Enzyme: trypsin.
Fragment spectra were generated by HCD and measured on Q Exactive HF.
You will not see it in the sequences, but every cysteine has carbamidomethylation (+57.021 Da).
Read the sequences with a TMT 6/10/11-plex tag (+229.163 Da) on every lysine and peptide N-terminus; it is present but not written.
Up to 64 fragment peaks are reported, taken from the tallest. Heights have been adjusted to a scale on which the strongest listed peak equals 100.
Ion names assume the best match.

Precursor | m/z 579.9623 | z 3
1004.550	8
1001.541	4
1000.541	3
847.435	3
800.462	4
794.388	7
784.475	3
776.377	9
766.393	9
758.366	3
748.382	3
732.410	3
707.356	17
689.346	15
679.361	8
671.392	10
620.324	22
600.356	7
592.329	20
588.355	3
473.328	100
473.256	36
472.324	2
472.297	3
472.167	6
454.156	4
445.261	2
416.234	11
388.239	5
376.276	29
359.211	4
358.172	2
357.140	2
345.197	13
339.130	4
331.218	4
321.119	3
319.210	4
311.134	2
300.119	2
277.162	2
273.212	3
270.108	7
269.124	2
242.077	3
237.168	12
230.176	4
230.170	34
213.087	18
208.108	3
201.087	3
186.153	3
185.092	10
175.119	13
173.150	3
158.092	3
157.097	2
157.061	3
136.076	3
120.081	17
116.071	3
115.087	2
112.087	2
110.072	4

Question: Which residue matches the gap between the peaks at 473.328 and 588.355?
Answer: With a residue mass of 115.027, aspartate (D) matches the gap of 115.027.

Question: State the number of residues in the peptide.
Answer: Its length is 13 residues.

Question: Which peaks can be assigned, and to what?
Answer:
  120.081 immonium F
  157.097 int. SP-CO
  185.092 int. SP
  213.087 int. PD
  230.170 whole tag
  237.168 y2++
  270.108 int. PDG
  300.119 int. SPD
  345.197 b1
  357.140 int. SPDG
  376.276 y1
  388.239 a2
  416.234 b2
  445.261 a3
  472.167 int. PDGSD
  473.256 b3
  473.328 y2
  588.355 y3
  592.329 a4
  620.324 b4
  679.361 a5
  689.346 b5-H2O
  707.356 b5
  732.410 y5
  766.393 a6
  776.377 b6-H2O
  794.388 b6
  847.435 y6

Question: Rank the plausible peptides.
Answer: DAGFSSPDGSDPK
Conf.: very strong, 99%

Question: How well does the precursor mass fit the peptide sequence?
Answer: Calculated m/z 579.9614 implies an error of +1.6 ppm.

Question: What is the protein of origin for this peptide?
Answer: WD repeat-containing protein 48 (WDR48, Q8TAF3), residues 447 to 459.

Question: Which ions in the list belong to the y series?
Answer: y1, y2, y3, y5 and y6.

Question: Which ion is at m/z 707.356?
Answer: The ion observed at m/z 707.356 is b5. It represents the first 5 residues (DAGFS), charge 1+.